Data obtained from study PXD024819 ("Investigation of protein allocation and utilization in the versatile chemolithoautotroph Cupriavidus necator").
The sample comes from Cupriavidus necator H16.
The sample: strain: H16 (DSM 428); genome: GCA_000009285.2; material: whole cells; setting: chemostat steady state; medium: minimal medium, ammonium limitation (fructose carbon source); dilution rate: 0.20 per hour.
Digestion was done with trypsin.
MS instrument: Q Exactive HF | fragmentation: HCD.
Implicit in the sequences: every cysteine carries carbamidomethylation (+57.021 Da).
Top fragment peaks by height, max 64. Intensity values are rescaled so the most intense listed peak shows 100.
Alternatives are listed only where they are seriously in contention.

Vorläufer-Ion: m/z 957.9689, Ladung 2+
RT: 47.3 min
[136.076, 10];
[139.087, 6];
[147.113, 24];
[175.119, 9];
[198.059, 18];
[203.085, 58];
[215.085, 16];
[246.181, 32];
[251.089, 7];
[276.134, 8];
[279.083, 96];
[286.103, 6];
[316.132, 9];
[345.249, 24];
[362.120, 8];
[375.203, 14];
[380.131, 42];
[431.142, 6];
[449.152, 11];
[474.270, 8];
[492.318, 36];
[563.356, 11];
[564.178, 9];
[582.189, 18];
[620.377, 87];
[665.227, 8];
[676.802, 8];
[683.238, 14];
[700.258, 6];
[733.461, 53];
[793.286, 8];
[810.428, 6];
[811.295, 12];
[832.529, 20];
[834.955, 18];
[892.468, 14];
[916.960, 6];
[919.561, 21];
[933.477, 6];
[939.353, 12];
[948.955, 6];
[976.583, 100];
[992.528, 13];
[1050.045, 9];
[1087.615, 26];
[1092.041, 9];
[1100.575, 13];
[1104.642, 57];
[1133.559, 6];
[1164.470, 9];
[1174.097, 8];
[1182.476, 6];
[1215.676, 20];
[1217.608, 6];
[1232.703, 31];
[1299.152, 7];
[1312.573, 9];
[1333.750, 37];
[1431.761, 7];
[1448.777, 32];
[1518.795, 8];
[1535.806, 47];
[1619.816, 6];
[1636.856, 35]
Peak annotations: 147.11 -> y1 +K | 246.18 -> y2 +V | 345.25 -> y3 +V | 492.32 -> y4 +F | 563.36 -> y5 +A | 620.38 -> y6 +G | 733.46 -> y7 +I | 832.53 -> y8 +V | 919.56 -> y9 +S | 976.58 -> y10 +G | 1104.64 -> y11 +Q | 1232.70 -> y12 +Q | 1333.75 -> y13 +T | 1448.78 -> y14 +D | 1535.81 -> y15 +S | 1636.86 -> y16 +T | 279.08 -> b2 +M(ox)M | 380.13 -> b3 +T | 582.19 -> b5 +SD | 683.24 -> b6 +T | 811.30 -> b7 +Q | 939.35 -> b8 +Q | 1182.48 -> b11 +GSV | 1087.62 -> y11-NH3 | 1215.68 -> y12-NH3 | 1431.76 -> y14-NH3 | 1619.82 -> y16-NH3 | 215.09 -> b2-CH4SO | 316.13 -> b3-CH4SO | 362.12 -> b3-H2O | 449.15 -> b4-H2O | 564.18 -> b5-H2O | 665.23 -> b6-H2O | 793.29 -> b7-H2O | 1164.47 -> b11-H2O | 251.09 -> a2 | 948.96 -> prec-H2O^2 | 276.13 -> int GAF | 375.20 -> int GAFV
ID: M(ox)MTSDTQQGSVIGAFVVK
Probability correct: 0.65
Next best: MM(ox)TSDTQQGSVIGAFVVK [0.30]
Positional isomers that this scan does not fully resolve.
Taxon: Cupriavidus necator